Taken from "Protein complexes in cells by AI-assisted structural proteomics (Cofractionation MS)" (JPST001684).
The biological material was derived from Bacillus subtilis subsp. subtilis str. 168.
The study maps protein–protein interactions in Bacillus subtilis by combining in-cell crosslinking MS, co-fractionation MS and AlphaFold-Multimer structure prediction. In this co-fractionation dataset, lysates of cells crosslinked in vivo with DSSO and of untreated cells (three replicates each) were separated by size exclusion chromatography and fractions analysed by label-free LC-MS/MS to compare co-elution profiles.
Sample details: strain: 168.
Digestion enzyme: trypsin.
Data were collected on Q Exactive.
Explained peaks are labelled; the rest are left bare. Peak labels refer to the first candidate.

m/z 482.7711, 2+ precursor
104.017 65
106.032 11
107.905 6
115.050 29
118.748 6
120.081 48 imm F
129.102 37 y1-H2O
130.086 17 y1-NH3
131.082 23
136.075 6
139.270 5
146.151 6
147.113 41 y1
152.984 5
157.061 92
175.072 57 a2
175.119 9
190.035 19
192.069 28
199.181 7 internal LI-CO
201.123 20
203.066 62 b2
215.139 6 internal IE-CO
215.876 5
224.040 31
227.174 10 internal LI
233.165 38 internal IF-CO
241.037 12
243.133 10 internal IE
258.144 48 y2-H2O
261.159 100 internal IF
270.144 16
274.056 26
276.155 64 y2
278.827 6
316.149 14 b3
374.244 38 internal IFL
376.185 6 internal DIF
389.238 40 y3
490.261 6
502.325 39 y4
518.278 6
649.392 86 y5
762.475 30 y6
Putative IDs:
* SDIFLIEK [very high, 99%]
Modified residues: none; Calculated monoisotopic mass: 963.5277 Da; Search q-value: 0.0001; Protein's organism: Bacillus subtilis; Observed mass: 963.528 Da